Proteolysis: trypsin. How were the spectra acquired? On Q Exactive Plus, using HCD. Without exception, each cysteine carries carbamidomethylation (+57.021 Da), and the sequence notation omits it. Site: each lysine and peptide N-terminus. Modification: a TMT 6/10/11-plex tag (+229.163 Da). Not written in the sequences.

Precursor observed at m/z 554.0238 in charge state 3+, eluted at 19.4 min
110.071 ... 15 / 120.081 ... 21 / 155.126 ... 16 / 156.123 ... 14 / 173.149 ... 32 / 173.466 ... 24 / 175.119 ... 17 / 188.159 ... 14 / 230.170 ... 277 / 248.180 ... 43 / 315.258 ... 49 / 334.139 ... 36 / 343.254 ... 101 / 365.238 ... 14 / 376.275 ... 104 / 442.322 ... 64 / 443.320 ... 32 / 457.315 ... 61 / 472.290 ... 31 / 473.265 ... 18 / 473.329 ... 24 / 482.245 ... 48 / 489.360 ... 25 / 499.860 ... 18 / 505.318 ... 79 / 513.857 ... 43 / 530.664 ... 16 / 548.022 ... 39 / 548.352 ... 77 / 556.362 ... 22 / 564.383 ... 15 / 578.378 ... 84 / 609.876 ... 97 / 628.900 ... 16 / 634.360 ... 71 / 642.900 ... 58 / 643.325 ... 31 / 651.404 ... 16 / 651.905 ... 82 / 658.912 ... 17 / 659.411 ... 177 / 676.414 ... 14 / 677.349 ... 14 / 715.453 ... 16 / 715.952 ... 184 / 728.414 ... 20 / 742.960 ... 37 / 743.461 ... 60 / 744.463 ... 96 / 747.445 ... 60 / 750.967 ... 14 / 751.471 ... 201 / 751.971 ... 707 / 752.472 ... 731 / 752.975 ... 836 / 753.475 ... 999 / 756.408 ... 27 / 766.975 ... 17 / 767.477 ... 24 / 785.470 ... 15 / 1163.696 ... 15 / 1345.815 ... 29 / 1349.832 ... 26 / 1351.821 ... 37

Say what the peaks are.
ion	m/z
intact tag	230.170
a1	315.258
b1	343.254
y1	376.275
b2	442.322
b4^2+	457.315
y2	505.318
b5^2+	513.857
p-H2O^3+	548.022
p-NH3^3+	548.352
b3	556.362
b6^2+	578.378
y6^2+	609.876
y3	634.360
b7^2+	642.900
y7^2+	659.411
y4	747.445

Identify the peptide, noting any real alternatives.
LVNKLEEK
Estimated confidence: almost certain

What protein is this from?
Nicotinate-nucleotide pyrophosphorylase [carboxylating] (CTHT_0014810, G0S1U1, Chaetomium thermophilum), residues 163 to 170.